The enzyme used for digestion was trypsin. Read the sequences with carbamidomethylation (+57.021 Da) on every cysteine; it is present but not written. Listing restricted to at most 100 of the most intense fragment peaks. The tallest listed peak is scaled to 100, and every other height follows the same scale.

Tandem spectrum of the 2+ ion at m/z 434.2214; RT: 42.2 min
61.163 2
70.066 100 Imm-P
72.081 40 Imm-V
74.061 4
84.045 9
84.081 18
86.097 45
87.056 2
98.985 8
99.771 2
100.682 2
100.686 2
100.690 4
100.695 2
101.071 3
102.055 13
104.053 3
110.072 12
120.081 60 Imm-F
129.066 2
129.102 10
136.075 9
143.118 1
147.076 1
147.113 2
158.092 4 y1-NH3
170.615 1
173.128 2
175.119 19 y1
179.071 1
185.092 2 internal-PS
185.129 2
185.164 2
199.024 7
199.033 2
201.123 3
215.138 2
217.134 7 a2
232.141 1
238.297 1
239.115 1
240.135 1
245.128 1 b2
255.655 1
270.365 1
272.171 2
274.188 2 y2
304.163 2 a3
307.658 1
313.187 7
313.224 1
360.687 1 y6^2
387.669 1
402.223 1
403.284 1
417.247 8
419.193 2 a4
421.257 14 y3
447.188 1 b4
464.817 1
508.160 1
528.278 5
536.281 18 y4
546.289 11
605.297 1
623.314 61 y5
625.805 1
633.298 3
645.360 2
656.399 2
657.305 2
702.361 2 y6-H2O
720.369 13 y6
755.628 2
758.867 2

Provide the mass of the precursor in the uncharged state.
866.428 Da, which is the difference m/z − 1.00728 multiplied by 2.

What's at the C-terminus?
Arginine [R].

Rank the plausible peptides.
FPSDFVR (confident)
Probable second peptide in the scan: KLAITEVELER [z=3] - b3 313.224, y3 417.247, y4 546.289, y5 645.360, b6 656.399